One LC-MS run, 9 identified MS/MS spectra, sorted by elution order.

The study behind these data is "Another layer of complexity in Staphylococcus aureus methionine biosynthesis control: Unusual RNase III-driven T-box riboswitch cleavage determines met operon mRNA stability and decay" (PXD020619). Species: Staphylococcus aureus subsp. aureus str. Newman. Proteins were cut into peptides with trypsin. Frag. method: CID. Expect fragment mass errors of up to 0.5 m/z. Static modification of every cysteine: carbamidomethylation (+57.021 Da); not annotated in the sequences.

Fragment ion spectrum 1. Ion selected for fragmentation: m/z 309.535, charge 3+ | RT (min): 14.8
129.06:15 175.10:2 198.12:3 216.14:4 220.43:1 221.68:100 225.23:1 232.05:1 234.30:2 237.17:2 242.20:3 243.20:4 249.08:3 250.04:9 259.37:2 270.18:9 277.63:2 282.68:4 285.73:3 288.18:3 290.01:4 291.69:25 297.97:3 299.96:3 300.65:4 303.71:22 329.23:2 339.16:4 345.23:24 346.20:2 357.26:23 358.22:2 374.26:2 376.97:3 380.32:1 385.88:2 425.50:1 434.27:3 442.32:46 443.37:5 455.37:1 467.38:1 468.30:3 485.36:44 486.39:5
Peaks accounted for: 221.68 [y4++]; 442.32 [y4+]; 485.36 [b4+]; 291.69 [b5++]; 345.23 [y3+]; 357.26 [b3+]; 303.71 [parent-H2O+++]; 129.06 [a1+]; 270.18 [b2+]; 443.37 [y4+ 13C]; 486.39 [b4+ 13C]; 243.20 [b4++]; 288.18 [y2+]; 285.73 [y5++]; 242.20 [a2+]; 175.10 [y1+]; 358.22 [b3+ 13C]; 385.88 [y7++]
Proposed sequence: RISKPGLR [very strong, 99%]
From protein: Small ribosomal subunit protein uS8 (rpsH, A6QJ78)

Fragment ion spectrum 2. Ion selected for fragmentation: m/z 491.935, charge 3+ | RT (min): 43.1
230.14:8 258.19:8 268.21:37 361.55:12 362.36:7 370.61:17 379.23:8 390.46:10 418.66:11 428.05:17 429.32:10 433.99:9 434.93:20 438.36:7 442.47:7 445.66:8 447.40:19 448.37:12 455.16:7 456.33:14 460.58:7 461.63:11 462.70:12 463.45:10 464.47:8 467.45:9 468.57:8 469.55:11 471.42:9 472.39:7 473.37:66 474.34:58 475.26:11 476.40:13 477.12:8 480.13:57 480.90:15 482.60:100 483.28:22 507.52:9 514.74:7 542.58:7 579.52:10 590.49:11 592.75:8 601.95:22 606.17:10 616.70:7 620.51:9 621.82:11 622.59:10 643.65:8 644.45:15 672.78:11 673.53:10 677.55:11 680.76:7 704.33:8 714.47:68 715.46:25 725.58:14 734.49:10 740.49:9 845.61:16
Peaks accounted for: 601.95 [b13++]; 428.05 [y9++ or y4+]; 370.61 [y7++]; 677.55 [b7+]; 734.49 [b8+]; 740.49 [y7+]; 620.51 [b6+]; 514.74 [b11-H2O++]
Proposed sequence: HVNVGLGGPTNGVPR [strong, 90%]
From protein: Formate--tetrahydrofolate ligase (fhs, A6QHR5)

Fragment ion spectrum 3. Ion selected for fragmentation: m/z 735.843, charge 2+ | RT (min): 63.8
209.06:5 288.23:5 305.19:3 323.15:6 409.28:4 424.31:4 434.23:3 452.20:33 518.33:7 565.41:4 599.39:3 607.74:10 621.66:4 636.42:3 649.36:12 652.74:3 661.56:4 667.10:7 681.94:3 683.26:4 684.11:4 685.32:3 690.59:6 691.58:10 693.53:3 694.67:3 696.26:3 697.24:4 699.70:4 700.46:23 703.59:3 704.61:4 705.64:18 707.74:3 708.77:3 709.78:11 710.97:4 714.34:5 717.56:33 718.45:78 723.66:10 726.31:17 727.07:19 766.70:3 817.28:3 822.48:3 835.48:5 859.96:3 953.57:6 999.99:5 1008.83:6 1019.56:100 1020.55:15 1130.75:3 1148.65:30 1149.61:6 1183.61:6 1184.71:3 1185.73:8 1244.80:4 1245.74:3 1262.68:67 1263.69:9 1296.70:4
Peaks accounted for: 1019.56 [y8+]; 1262.68 [y10+]; 452.20 [b4+]; 1148.65 [y9+]; 700.46 [y11++]; 727.07 [parent-H2O++]; 1020.55 [y8+ 13C]; 649.36 [y5+]; 691.58 [y11-H2O++]; 1263.69 [y10+ 13C]; 518.33 [y4+]; 1183.61 [b10+]; 1149.61 [y9+ 13C]; 323.15 [b3+]; 953.57 [b8+]; 835.48 [y6+]; 209.06 [b2+]; 288.23 [y2+]; 1296.70 [b11+]; 424.31 [a4+]; 305.19 [b3-H2O+]; 822.48 [b7+]; 1184.71 [b10+ 13C]; 636.42 [b6+]; 434.23 [b4-H2O+]
Proposed sequence: AHNEPSWMTELR [very strong, 99%]
From protein: FeS assembly protein SufD (sufD, A0A0H3KFA1)

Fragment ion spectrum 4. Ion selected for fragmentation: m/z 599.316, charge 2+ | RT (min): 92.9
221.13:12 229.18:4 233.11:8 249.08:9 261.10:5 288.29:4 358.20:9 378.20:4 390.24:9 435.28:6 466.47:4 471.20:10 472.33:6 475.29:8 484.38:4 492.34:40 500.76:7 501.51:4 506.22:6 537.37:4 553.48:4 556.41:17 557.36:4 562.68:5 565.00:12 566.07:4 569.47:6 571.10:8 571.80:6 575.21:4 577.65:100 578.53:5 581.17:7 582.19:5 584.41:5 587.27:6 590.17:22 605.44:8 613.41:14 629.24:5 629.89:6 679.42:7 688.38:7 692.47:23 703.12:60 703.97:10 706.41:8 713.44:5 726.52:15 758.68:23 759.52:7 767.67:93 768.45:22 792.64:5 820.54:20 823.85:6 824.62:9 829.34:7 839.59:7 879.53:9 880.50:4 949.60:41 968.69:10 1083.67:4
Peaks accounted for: 949.60 [y8+]; 492.34 [y4+]; 692.47 [y6+]; 590.17 [parent-H2O++]; 820.54 [y7+]; 221.13 [a2+]; 249.08 [b2+]; 706.41 [b6+]; 475.29 [y4-NH3+ or y8++]; 605.44 [y5+]; 688.38 [b6-H2O+]; 506.22 [b4+]; 435.28 [y3+]; 288.29 [y2+]; 378.20 [b3+]; 575.21 [b5-H2O+]
Proposed sequence: TFEQSIGFLR [very strong, 99%]
From protein: S1 RNA binding domain protein (NWMN_1969, A0A0H3KHW5)

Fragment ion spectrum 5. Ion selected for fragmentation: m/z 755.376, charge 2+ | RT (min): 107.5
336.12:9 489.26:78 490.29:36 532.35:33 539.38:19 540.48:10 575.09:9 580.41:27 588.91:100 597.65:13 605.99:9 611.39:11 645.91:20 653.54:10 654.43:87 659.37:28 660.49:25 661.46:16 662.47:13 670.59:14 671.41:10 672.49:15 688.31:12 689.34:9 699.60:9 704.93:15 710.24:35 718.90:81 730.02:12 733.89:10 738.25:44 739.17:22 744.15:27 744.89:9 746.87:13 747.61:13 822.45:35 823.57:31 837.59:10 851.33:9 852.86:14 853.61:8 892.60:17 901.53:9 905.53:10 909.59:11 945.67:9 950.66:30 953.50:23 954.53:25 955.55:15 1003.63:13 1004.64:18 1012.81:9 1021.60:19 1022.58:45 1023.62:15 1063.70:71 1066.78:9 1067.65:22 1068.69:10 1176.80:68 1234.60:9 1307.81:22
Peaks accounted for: 489.26 [y4+]; 822.45 [y7+]; 659.37 [y6+]; 953.50 [y8+]; 1021.60 [b10+]; 539.38 [b6-H2O+]; 688.31 [b7+]; 851.33 [b8+]
Proposed sequence: ESGGLLMYGIPNMK [strong, 90%]
From protein: Glutamate synthase, small subunit (gltD, A0A0H3K6D0)

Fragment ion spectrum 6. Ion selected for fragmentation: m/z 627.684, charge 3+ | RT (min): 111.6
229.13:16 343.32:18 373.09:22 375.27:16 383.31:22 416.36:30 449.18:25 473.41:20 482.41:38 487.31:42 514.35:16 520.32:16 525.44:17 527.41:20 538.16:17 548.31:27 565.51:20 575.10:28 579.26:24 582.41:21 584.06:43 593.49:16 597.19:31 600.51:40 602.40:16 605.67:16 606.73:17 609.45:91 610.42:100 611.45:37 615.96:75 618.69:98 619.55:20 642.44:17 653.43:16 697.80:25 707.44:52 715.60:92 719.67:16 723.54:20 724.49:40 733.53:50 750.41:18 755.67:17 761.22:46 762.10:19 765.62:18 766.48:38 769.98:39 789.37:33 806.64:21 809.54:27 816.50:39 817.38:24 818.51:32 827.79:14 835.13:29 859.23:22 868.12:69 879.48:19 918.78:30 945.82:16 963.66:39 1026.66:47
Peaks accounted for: 715.60 [y7+]; 868.12 [b16++]; 733.53 [b13++]; 584.06 [b10++]; 487.31 [y5+]; 600.51 [y6+]; 816.50 [y8+]; 769.98 [y14++]; 963.66 [y9+]; 482.41 [y9++]; 789.37 [b7+]; 818.51 [b15++]; 416.36 [y4+]; 575.10 [b10-H2O++]; 809.54 [b15-H2O++]; 697.80 [b12++]; 817.38 [y8+ 13C]; 859.23 [b16-H2O++]; 582.41 [y6-H2O+]; 343.32 [b3+]; 642.44 [b6+]; 229.13 [y2-NH3+]
Proposed sequence: KTLPTTFEFTDIAGIVK [strong, 90%]; else KTIPTTFEFTDIAGIVK [very weak, 5%]
Mass alone cannot separate the I and L versions.
From protein: Ribosome-binding ATPase YchF (ychF, A0A0H3K6X1)

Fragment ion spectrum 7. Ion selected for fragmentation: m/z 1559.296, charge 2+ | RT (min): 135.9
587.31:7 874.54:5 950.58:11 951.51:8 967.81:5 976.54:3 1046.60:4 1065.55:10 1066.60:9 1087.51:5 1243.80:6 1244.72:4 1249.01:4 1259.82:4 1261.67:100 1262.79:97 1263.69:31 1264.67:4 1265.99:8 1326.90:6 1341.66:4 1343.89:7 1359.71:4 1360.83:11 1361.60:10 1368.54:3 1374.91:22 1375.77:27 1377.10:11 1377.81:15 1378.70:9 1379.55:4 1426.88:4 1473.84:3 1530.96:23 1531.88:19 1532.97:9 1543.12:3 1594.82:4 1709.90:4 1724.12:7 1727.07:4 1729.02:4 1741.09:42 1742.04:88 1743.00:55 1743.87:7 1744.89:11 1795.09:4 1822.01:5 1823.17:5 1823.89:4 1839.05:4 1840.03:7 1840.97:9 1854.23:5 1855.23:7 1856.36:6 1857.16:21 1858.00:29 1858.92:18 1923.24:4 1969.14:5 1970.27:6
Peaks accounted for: 1261.67 [y11+]; 1262.79 [y11+ 13C]; 1741.09 [y16+]; 1858.00 [b18+ 13C]; 1530.96 [y14+]; 1374.91 [y12+]; 1857.16 [b18+]; 1531.88 [y14+ 13C]; 1377.81 [b13+]; 950.58 [y8+]; 1360.83 [b13-NH3+]; 1065.55 [y9+]; 1840.97 [b18-NH3+ 13C]; 1066.60 [y9+ 13C]; 1378.70 [b13+ 13C]; 951.51 [y8+ 13C]; 1840.03 [b18-NH3+]; 1724.12 [y16-NH3+]; 1970.27 [y18+ 13C]; 1243.80 [y11-H2O+]; 1854.23 [y17+]; 1969.14 [y18+]; 1839.05 [b18-H2O+]; 1727.07 [b17-NH3+]; 1359.71 [b13-H2O+]; 1473.84 [y13+]
Proposed sequence: GYALAEQNNTSDLPIGVIPVDSLYSPVER [strong, 90%]
From protein: DNA-directed RNA polymerase subunit alpha (rpoA, A6QJ66)

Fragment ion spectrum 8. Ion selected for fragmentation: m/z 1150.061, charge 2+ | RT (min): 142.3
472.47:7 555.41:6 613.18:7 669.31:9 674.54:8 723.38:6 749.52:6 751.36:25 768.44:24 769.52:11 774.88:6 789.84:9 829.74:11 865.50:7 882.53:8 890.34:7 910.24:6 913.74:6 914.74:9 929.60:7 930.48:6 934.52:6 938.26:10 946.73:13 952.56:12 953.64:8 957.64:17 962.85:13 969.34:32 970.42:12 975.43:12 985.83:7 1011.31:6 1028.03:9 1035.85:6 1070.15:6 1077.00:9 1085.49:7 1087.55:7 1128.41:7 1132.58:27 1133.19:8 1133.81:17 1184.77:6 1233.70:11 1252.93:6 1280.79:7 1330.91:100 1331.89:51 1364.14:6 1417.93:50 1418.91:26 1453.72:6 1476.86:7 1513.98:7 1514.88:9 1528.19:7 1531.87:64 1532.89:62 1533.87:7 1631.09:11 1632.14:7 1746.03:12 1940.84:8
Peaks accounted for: 1330.91 [y11+]; 1531.87 [y13+]; 1532.89 [y13+ 13C]; 1331.89 [y11+ 13C]; 1417.93 [y12+]; 969.34 [b8+]; 1418.91 [y12+ 13C]; 751.36 [b6-NH3+]; 768.44 [b6+]; 957.64 [y8+]; 946.73 [y16++]; 952.56 [b8-NH3+]; 970.42 [b8+ 13C]; 829.74 [y7+]; 1631.09 [y14+]; 1233.70 [y10+]; 769.52 [b6+ 13C]; 1514.88 [y13-NH3+]; 669.31 [b5+]; 882.53 [b7+]; 1940.84 [b16+]; 953.64 [b8-NH3+ 13C]; 1632.14 [y14+ 13C]; 472.47 [y4+]; 865.50 [b7-NH3+]; 1513.98 [y13-H2O+]; 555.41 [b4+]; 1453.72 [b12-NH3+]; 1011.31 [y17++]
Proposed sequence: DYEFNVNSPEFQDLELLVK [very strong, 99%]
From protein: Protein DltD (dltD, A0A0H3K6Z5)

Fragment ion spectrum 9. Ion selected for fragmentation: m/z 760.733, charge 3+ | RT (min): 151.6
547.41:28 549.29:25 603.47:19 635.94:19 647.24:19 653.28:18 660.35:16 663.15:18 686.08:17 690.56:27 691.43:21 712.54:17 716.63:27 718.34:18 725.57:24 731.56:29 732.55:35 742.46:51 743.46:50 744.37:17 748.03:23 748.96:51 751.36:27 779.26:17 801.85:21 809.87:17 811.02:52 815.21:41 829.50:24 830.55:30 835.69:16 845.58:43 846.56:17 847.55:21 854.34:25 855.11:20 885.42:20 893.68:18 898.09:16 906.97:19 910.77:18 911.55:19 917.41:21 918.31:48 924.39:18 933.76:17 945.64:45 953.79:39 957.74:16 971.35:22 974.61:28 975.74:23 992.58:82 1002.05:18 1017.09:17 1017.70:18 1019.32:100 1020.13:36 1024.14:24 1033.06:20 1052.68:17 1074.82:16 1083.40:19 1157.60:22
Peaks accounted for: 992.58 [y9+]; 811.02 [b16++]; 945.64 [b10+]; 845.58 [y8+]; 731.56 [y7+]; 547.41 [y5+]; 974.61 [b19++ or y9-H2O+]; 1024.14 [b20++]; 1157.60 [b12-H2O+]; 846.56 [y8+ 13C]
Proposed sequence: IGTVGSMEVAETIFNALDVVSK [strong, 90%]
From protein: UPF0340 protein NWMN_2018 (NWMN_2018, A6QIV8)